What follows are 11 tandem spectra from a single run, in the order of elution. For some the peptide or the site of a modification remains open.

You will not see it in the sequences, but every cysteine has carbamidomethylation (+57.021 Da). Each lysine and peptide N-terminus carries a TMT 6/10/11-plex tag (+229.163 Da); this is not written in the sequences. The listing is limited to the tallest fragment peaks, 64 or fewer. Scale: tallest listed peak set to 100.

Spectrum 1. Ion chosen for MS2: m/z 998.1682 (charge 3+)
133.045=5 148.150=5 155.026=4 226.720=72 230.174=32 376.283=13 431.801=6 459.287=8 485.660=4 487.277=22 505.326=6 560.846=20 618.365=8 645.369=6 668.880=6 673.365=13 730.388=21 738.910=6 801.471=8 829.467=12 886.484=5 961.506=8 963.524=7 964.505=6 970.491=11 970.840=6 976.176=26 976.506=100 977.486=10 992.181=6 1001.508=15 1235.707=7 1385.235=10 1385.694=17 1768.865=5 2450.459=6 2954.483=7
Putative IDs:
1) GAEWGVGDCSTTGM(ox)TDEEKEK isolated at M+2	near certain, 99%
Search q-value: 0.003
Annotation: 376.283 y(1) +K, 505.326 y(2) +E, 431.801 y(3)²⁺ +K, 560.846 y(5)²⁺ +EE, 1235.707 y(6) +D, 618.365 y(6)²⁺, 668.880 y(7)²⁺ +T, 487.277 b(3) +GAE, 673.365 b(4) +W, 730.388 b(5) +G, 829.467 b(6) +V, 886.484 b(7) +G, 1001.508 b(8) +D, 459.287 a(3), 645.369 a(4), 801.471 a(6), 976.176 prec-CH4SO³⁺, 133.045 immonium C(cam), 230.174 intact tag, 976.506 prec-CH4SO³⁺ iso1

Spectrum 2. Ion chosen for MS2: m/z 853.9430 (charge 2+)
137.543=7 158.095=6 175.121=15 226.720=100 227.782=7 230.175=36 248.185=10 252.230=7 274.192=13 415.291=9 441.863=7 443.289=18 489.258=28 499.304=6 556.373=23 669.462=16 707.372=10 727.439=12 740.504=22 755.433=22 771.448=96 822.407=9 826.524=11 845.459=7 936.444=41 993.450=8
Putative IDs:
1) SGDFANN(deam)GPTLEVR	very likely, 90%
Annotation: 175.121 y(1) +R, 274.192 y(2) +V, 771.448 y(7), 489.258 b(3) +SGD, 707.372 b(5) +FA, 936.444 b(7) +NN(deam), 993.450 b(8) +G, 158.095 y(1)-NH3, 230.175 intact tag

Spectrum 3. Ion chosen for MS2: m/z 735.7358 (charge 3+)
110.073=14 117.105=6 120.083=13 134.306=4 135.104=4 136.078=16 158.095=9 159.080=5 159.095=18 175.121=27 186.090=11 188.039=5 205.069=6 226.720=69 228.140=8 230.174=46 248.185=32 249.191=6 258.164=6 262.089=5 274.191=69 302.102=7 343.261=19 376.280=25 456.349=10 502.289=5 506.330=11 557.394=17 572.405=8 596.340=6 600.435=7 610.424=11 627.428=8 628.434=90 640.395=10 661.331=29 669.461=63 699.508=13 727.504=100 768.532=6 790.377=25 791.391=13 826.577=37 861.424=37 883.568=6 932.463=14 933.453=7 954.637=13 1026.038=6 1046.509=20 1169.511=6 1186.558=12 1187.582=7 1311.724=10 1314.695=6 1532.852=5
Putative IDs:
1) ILTAVVQGM(ox)NAAEGNTDVR isolated at M+1	near certain, 99%
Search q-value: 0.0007
Taxon: Arabidopsis thaliana
Annotation: 175.121 y(1) +R, 274.191 y(2) +V, 661.331 y(6), 790.377 y(7) +E, 861.424 y(8) +A, 932.463 y(9) +A, 1046.509 y(10) +N, 343.261 b(1) +I, 456.349 b(2) +L, 557.394 b(3) +T, 628.434 b(4) +A, 727.504 b(5) +V, 826.577 b(6) +V, 954.637 b(7) +Q, 158.095 y(1)-NH3, 1186.558 y(12)-CH4SO, 610.424 b(4)-H2O, 600.435 a(4), 699.508 a(5), 186.090 int QG, 205.069 int GM(ox), 228.140 int VQ, 262.089 int M(ox)N, 230.174 intact tag, 791.391 y(7) iso1, 933.453 y(9) iso1

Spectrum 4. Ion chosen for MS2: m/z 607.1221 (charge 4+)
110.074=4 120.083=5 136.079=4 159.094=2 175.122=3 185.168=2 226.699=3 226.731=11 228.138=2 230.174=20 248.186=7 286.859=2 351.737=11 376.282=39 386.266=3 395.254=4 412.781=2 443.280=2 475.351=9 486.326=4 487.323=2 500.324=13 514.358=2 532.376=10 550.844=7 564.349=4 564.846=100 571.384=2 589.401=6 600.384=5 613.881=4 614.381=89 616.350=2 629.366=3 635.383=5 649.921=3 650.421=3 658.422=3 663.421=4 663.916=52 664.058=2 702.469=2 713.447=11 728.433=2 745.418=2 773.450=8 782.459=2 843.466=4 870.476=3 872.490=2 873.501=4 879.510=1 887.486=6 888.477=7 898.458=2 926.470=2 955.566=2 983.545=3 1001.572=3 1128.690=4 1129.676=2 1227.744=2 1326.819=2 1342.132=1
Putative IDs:
1) KDSPLEVVVLNDS(-h2o)GGVK	likely, 75%
2) KDSPLEVVVLND(-h2o)SGGVK	long shot, 15%
Same sequence; the site is what is uncertain.
Annotation for the first candidate: 376.282 y(1) +K, 475.351 y(2) +V, 532.376 y(3) +G, 589.401 y(4) +G, 658.422 y(5) +S(-h2o), 773.450 y(6) +D, 887.486 y(7) +N, 702.469 b(2) +KD, 351.737 b(2)²⁺, 395.254 b(3)²⁺ +S, 500.324 b(5)²⁺ +PL, 1128.690 b(6) +E, 564.846 b(6)²⁺, 1227.744 b(7) +V, 614.381 b(7)²⁺, 1326.819 b(8) +V, 663.916 b(8)²⁺, 713.447 b(9)²⁺ +V, 514.358 y(3)-H2O, 571.384 y(4)-H2O, 870.476 y(7)-NH3, 983.545 y(8)-NH3, 228.138 int LN, 230.174 intact tag, 1129.676 b(6) iso1

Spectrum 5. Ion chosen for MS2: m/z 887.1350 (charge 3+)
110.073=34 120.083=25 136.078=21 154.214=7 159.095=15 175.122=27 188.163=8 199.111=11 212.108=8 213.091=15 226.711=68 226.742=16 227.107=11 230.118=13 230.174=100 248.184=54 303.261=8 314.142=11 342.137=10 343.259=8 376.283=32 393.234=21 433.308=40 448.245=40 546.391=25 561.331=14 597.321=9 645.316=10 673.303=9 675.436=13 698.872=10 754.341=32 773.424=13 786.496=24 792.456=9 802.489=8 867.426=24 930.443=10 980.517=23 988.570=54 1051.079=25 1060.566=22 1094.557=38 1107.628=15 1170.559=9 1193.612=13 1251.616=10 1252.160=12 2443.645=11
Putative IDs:
1) FCGCLLNVM(ox)TQTPSEEIGK isolated at M+1	near certain, 98%
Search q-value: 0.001
Annotation: 376.283 y(1) +K, 433.308 y(2) +G, 546.391 y(3) +I, 675.436 y(4) +E, 988.570 y(7) +PSE, 754.341 b(4), 867.426 b(5) +L, 980.517 b(6) +L, 1094.557 b(7) +N, 1193.612 b(8) +V, 314.142 int PSE, 120.083 immonium F, 230.174 intact tag

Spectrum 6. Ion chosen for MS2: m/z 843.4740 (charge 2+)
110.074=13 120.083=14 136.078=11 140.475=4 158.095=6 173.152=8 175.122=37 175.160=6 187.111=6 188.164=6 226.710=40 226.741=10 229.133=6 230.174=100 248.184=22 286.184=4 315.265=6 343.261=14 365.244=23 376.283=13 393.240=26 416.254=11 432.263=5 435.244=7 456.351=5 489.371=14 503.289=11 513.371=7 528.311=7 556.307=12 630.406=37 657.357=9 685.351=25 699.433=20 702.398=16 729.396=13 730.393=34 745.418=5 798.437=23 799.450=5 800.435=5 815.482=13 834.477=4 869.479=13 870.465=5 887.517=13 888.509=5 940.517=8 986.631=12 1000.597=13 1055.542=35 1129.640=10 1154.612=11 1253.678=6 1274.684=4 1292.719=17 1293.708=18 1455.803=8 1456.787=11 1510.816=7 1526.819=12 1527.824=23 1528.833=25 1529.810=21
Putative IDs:
1) YYELAADVVSVAR isolated at M+1	near certain, 99%
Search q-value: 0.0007
Annotation: 175.122 y(1) +R, 432.263 y(4) +SVA, 630.406 y(6) +VV, 887.517 y(9) +AAD, 1000.597 y(10) +L, 1129.640 y(11) +E, 1292.719 y(12) +Y, 393.240 b(1) +Y, 556.307 b(2) +Y, 685.351 b(3) +E, 798.437 b(4) +L, 869.479 b(5) +A, 940.517 b(6) +A, 1055.542 b(7) +D, 1154.612 b(8) +V, 1253.678 b(9) +V, 1510.816 b(12) +SVA, 158.095 y(1)-NH3, 229.133 y(2)-NH3, 799.450 y(8)-NH3, 1274.684 y(12)-H2O, 365.244 a(1), 528.311 a(2), 657.357 a(3), 187.111 int VS, 286.184 int VVS, 136.078 immonium Y, 230.174 intact tag, 888.509 y(9) iso1, 1293.708 y(12) iso1

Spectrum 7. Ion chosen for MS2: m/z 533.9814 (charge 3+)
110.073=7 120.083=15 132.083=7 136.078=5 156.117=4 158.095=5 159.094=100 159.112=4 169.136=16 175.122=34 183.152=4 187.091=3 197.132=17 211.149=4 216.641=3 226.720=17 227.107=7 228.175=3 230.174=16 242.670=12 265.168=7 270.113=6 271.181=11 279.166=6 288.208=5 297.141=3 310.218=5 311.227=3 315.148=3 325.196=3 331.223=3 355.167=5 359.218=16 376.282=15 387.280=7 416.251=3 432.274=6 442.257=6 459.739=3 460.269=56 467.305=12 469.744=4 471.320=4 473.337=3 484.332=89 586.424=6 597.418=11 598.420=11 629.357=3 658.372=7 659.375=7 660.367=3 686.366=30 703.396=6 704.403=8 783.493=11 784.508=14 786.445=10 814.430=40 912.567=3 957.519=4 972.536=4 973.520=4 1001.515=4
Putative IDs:
1) ETPEQWIPVLR isolated at M+3	near certain, 99%
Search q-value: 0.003
Annotation: 175.122 y(1) +R, 288.208 y(2) +L, 387.280 y(3) +V, 484.332 y(4) +P, 242.670 y(4)²⁺, 597.418 y(5) +I, 359.218 b(1) +E, 460.269 b(2) +T, 686.366 b(4) +PE, 814.430 b(5) +Q, 158.095 y(1)-NH3, 271.181 y(2)-NH3, 467.305 y(4)-NH3, 442.257 b(2)-H2O, 331.223 a(1), 432.274 a(2), 658.372 a(4), 169.136 int PV-CO, 183.152 int IP-CO, 197.132 int PV, 211.149 int IP, 227.107 int PE, 310.218 int IPV, 315.148 int QW, 355.167 int PEQ, 159.094 immonium W, 230.174 intact tag, 598.420 y(5) iso1, 659.375 a(4) iso1

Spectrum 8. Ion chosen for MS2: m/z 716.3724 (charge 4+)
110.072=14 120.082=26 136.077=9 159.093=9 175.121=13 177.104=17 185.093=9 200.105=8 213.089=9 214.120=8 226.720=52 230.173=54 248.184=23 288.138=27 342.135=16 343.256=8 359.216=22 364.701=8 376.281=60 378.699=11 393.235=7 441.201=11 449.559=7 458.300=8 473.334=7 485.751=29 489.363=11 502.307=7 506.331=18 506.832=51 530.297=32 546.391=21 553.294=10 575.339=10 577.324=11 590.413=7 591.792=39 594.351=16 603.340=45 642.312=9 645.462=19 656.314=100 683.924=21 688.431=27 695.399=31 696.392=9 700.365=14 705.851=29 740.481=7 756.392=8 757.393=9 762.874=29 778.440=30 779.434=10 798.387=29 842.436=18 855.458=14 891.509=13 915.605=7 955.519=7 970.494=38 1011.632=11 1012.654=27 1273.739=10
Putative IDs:
1) YHPEVDPDEVNALAQLM(ox)TW(diox)K	very likely, 90%
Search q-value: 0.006
Annotation: 376.281 y(1) +K, 594.351 y(2) +W(diox), 695.399 y(3) +T, 842.436 y(4) +M(ox), 955.519 y(5) +L, 393.235 b(1) +Y, 530.297 b(2) +H, 756.392 b(4) +PE, 378.699 b(4)²⁺, 855.458 b(5) +V, 970.494 b(6) +D, 485.751 b(6)²⁺, 591.792 b(8)²⁺ +PD, 656.314 b(9)²⁺ +E, 705.851 b(10)²⁺ +V, 762.874 b(11)²⁺ +N, 798.387 b(12)²⁺ +A, 577.324 y(2)-NH3, 778.440 y(4)-CH4SO, 502.307 a(2), 700.365 prec-CH4SO⁴⁺, 185.093 int DP-CO, 200.105 int AQ, 213.089 int DP, 214.120 int VN, 342.135 int PDE, 441.201 int PEVD, 110.072 immonium H, 136.077 immonium Y, 159.093 immonium W, 230.173 intact tag, 696.392 y(3) iso1, 779.434 y(4)-CH4SO iso1

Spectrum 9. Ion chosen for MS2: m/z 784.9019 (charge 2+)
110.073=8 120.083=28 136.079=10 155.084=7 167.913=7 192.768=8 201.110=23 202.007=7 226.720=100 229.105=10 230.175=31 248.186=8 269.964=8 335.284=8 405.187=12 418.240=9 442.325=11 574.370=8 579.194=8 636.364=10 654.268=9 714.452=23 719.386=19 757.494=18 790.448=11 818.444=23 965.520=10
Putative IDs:
1) GMVDSVFQAPMGT	very likely, 90%
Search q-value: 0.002
Annotation: 405.187 y(4), 418.240 b(2) +GM, 719.386 b(5) +VDS, 818.444 b(6) +V, 965.520 b(7) +F, 790.448 a(6), 120.083 immonium F, 230.175 intact tag

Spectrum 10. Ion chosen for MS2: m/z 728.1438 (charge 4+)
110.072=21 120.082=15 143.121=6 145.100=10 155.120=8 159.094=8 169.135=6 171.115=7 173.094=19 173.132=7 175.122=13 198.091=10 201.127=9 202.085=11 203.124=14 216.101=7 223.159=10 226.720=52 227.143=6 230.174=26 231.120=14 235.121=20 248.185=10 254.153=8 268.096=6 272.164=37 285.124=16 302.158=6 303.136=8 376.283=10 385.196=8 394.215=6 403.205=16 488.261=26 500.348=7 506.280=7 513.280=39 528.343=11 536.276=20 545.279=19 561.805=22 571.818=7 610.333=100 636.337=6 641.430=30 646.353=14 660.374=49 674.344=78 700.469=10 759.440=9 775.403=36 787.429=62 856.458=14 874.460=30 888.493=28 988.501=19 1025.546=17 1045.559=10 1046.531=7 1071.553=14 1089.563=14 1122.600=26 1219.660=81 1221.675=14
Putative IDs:
1) EEWISNTVTAVMVPPHIDGSEIVR isolated at M+1	near certain, 99%
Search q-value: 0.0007
Annotation: 175.122 y(1) +R, 660.374 y(6), 775.403 y(7) +D, 888.493 y(8) +I, 1025.546 y(9) +H, 513.280 y(9)²⁺, 1122.600 y(10) +P, 561.805 y(10)²⁺, 1219.660 y(11) +P, 610.333 y(11)²⁺, 488.261 b(2) +EE, 674.344 b(3) +W, 787.429 b(4) +I, 874.460 b(5) +S, 988.501 b(6) +N, 1089.563 b(7) +T, 856.458 b(5)-H2O, 1071.553 b(7)-H2O, 646.353 a(3), 759.440 a(4), 143.121 int AV-CO, 145.100 int TA-CO, 171.115 int AV, 173.094 int TA, 173.132 int IS-CO, 198.091 int NT-H2O, 201.127 int IS, 202.085 int SN, 203.124 int VM-CO, 216.101 int NT, 231.120 int VM, 235.121 int PH, 254.153 int VTA-H2O, 272.164 int VTA, 285.124 int SNT-H2O, 302.158 int AVM, 303.136 int SNT, 403.205 int TAVM, 110.072 immonium H, 159.094 immonium W, 230.174 intact tag

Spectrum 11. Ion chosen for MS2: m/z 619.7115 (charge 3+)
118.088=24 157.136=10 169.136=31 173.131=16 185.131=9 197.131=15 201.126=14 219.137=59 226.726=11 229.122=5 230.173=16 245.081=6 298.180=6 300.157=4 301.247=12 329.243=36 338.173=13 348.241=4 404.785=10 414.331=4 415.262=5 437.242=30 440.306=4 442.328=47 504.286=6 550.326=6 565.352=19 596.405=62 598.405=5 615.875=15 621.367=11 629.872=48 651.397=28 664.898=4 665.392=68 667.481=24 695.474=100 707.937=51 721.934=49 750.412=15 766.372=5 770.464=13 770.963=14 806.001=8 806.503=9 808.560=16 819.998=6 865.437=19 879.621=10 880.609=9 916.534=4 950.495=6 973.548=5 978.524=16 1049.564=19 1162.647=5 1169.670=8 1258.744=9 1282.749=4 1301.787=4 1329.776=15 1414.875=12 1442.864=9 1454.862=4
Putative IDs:
1) VLPGVIALDEAIPVTV, carrying a sodium ion in place of a proton (+21.982 Da) at an undetermined site	very likely, 90%
Taxon: Arabidopsis thaliana
Annotation: 118.088 y(1) +V, 219.137 y(2) +T, 415.262 y(4) +PV, 865.437 y(8), 978.524 y(9) +L, 1049.564 y(10) +A, 1162.647 y(11) +I, 329.243 b(1) +V, 442.328 b(2) +L, 596.405 b(4) +PG, 695.474 b(5) +V, 808.560 b(6) +I, 1258.744 b(10), 1329.776 b(11) +A, 1442.864 b(12) +I, 201.126 y(2)-H2O, 301.247 a(1), 414.331 a(2), 667.481 a(5), 1301.787 a(11), 1414.875 a(12), 157.136 int IA-CO, 169.136 int PV-CO, 185.131 int IA, 197.131 int PV, 298.180 int PVT, 230.173 intact tag

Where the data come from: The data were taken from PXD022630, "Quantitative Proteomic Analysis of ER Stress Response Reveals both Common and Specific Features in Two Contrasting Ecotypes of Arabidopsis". Source species: Arabidopsis thaliana. Whole 9-day-old seedlings treated 12 h with 5 µg/mL tunicamycin or untreated; urea lysis, TCA precipitation, trypsin digestion, TMT labelling, high-pH reverse-phase fractionation, nanoLC-MS/MS on Q Exactive Plus. Sample conditions: material: whole seedlings. enzyme=trypsin. The data were collected using HCD fragmentation.